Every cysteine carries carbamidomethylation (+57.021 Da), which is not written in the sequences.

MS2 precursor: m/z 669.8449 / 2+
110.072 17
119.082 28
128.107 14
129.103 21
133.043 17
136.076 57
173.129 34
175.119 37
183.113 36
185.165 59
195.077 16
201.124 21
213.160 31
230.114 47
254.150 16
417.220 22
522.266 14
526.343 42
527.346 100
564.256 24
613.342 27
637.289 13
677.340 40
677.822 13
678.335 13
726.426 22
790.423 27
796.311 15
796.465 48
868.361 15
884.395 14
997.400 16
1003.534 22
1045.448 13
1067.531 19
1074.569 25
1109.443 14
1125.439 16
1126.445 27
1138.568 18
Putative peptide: VTAGGYIIM(ox)GGGAR
Posterior probability: 99%
Molecular formula: C57H95N17O18S | Error: -0.7 ppm | Matched intensity: 46% | Bonds covered: 7 of 13 | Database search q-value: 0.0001 | From protein: DUF4380 domain-containing protein (Moth_2023, Q2RGX0) | Location: 333-346 | Observed mass: 1337.675 Da | Stretches of unproven order: V1-T2, G4-Y6, G10-A13
Interpreted peaks: immonium Y = 136.076 | a(2) = 173.129 | y(1) = 175.119 | b(2)-H2O = 183.113 | b(2) = 201.124 | int TAG = 230.114 | b(3)-H2O = 254.150 | y(5) = 417.220 | y(6) = 564.256 | y(7)-CH4SO = 613.342 | y(7) = 677.340 | y(8)-CH4SO = 726.426 | y(8) = 790.423 | y(11)-CH4SO = 1003.534 | y(11) = 1067.531 | y(12)-CH4SO = 1074.569 | y(12) = 1138.568

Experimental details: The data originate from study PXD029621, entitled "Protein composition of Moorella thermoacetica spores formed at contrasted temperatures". Sample from Moorella thermoacetica ATCC 39073. The study asks how sporulation temperature affects the structure and protein composition of Moorella thermoacetica spores. Spores were produced at the optimal (55 °C) or low-limit (45 °C) temperature, and total spore protein extracts were compared by label-free shotgun proteomics on three biological replicates per temperature. Recorded for this sample: strain: ATCC 39073; material: spores; treatment: sporulation at 55 °C; medium: meat liver agar; extract: total spore protein extract. Cleaved with trypsin. Spectra were recorded on Exactive Plus using HCD fragmentation.